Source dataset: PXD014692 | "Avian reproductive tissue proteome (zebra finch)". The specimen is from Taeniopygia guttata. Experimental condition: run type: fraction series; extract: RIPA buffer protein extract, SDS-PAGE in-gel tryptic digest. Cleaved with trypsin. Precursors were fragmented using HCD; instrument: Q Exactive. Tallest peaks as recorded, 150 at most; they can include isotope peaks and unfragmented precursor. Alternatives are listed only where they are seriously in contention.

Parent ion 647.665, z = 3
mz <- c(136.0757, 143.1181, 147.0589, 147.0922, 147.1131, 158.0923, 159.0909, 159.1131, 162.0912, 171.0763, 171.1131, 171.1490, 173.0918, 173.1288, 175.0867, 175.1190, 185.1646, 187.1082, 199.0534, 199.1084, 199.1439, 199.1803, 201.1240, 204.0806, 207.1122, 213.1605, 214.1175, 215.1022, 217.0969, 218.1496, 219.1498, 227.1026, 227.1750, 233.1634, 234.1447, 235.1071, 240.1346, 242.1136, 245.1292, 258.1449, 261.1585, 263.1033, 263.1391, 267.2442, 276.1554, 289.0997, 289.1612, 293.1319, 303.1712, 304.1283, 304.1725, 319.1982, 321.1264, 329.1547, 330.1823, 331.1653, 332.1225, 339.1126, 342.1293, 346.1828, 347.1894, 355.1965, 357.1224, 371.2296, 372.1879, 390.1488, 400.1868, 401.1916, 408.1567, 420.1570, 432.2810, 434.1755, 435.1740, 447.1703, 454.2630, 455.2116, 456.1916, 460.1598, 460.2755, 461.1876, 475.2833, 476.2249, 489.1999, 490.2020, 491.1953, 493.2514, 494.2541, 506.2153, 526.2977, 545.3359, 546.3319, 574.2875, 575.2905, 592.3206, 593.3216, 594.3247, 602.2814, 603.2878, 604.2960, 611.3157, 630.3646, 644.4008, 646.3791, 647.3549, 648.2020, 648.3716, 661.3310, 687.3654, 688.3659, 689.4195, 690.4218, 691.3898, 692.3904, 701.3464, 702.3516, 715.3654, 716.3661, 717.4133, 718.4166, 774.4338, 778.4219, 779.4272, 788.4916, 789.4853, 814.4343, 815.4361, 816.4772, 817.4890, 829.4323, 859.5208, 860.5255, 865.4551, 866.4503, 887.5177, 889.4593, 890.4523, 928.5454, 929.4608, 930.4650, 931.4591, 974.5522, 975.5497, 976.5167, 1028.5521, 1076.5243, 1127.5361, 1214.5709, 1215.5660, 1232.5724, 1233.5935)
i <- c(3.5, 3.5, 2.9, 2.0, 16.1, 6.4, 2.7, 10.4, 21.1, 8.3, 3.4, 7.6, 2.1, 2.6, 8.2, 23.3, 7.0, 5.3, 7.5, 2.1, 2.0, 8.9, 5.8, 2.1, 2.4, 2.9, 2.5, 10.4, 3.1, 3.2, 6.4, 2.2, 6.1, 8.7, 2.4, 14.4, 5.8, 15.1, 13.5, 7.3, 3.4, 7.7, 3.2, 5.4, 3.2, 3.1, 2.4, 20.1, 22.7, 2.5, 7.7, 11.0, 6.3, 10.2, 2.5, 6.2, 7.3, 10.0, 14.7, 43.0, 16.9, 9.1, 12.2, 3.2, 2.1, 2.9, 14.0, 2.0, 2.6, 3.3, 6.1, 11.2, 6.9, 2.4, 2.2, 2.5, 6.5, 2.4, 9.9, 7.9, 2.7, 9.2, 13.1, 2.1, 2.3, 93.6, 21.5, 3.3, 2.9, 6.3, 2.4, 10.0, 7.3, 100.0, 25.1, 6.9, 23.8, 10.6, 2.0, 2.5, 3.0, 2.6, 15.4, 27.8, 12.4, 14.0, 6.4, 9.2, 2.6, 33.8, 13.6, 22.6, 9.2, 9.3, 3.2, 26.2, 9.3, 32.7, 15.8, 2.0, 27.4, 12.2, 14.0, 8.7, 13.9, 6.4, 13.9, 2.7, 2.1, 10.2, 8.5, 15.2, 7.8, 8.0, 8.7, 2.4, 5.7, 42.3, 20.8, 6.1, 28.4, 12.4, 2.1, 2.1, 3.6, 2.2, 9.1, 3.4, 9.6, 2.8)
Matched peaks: 175.1190 is y1 +R | 289.1612 is y2 +N | 346.1828 is y3 +G | 493.2514 is y4 +F | 592.3206 is y5 +V | 691.3898 is y6 +V | 778.4219 is y7 +S | 865.4551 is y8 +S | 455.2116 is b4 | 602.2814 is b5 +F | 715.3654 is b6 +I | 814.4343 is b7 +V | 929.4608 is b8 +D | 1076.5243 is b9 +F | 158.0923 is y1-NH3 | 329.1547 is y3-NH3 | 476.2249 is y4-NH3 | 1232.5724 is b11-H2O | 574.2875 is a5 | 159.1131 is int SV-CO | 171.1490 is int VV-CO | 185.1646 is int IV-CO | 187.1082 is int SV | 199.1084 is int PE-CO | 199.1439 is int VV | 207.1122 is int FS-CO | 213.1605 is int IV | 215.1022 is int VD | 217.0969 is int FS-H2O | 227.1026 is int PE | 233.1634 is int FI-CO | 235.1071 is int FS | 261.1585 is int FI | 263.1033 is int DF | 342.1293 is int PED | 489.1999 is int PEDF | 701.3464 is int PEDFIV | 347.1894 is y3 iso1 | 490.2020 is int PEDF iso1 | 494.2541 is y4 iso1 | 575.2905 is a5 iso1 | 593.3216 is y5 iso1 | 594.3247 is y5 iso2 | 603.2878 is b5 iso1 | 604.2960 is b5 iso2 | 692.3904 is y6 iso1 | 702.3516 is int PEDFIV iso1 | 716.3661 is b6 iso1 | 779.4272 is y7 iso1 | 815.4361 is b7 iso1 | 930.4650 is b8 iso1
Hits:
1. IPEDFIVDFSSVVFGNR | 99%
Molecular formula: C90H133N21O27
Monoisotopic mass: 1939.9680 Da
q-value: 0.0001
From protein: COMM domain-containing protein 5 (COMMD5, H0YYK8)
Position in protein: 113-129
Organism: Taeniopygia guttata